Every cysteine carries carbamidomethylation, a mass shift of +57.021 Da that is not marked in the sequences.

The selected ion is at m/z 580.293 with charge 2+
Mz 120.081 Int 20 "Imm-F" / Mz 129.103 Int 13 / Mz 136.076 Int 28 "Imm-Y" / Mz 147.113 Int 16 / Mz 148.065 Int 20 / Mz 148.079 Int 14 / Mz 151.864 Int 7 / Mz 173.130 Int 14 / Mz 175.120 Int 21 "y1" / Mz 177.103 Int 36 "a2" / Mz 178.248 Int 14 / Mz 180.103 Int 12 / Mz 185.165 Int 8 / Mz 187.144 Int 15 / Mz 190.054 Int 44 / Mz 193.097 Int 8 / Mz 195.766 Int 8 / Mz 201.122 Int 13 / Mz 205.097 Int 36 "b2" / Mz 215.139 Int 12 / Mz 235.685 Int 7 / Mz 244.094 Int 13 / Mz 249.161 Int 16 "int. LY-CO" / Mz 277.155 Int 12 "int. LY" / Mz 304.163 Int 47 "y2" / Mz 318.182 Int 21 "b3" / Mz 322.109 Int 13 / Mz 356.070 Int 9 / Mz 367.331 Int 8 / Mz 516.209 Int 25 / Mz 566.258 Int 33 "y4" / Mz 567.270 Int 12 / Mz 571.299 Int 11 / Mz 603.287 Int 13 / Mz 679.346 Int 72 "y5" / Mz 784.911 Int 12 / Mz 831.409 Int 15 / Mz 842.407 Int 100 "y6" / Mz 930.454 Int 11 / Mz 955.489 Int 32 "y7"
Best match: GFLYLFDER, 99%
PTMs: none; Matched intensity: 56%; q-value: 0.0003; Neutral mass: 1158.571 Da

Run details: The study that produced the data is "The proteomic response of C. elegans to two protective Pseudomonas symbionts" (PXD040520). Material from Caenorhabditis elegans was analysed. Sample details: material: whole body; genotype: wild type; treatment: Escherichia coli OP50 (control); time: 12 h post L4 (young adult); medium: peptone-free medium plates. Proteolysis was carried out with trypsin. Instrument: Orbitrap Fusion Lumos (fragmentation by HCD).